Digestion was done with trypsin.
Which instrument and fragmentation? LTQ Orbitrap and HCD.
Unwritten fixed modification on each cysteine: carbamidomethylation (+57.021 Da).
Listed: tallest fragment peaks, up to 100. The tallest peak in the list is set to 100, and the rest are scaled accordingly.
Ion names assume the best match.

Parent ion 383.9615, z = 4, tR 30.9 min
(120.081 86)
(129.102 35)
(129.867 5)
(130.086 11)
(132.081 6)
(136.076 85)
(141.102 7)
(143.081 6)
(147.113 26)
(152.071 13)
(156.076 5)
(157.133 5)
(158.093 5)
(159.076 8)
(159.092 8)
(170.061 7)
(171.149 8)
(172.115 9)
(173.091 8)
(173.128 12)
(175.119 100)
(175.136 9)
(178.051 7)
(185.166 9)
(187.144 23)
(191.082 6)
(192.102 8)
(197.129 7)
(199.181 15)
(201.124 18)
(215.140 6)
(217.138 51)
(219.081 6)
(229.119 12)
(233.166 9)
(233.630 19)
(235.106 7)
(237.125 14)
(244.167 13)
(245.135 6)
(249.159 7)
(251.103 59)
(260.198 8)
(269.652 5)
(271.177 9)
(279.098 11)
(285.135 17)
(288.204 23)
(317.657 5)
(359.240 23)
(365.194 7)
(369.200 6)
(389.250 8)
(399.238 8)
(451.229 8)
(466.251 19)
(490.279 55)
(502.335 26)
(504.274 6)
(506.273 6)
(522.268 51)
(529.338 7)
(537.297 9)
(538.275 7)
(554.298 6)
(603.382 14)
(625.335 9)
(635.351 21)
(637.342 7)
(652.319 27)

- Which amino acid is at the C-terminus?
  R, that is, arginine.

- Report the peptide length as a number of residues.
  The peptide has 13 residues.

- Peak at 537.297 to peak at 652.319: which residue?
  For a gap of 115.022, the match is aspartate (D), with residue mass 115.027.

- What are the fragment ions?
  175.119 [y1], 369.200 [y3], 466.251 [y4], 233.630 [y4++], 537.297 [y5], 652.319 [y6], 490.279 [y9++], 554.298 [b4], 158.093 [y1-NH3], 317.657 [y6-H2O++], 637.342 [b5-H2O], 136.076 [imm Y]

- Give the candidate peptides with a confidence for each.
  1. KYYVTIIDAPGHR | 0.99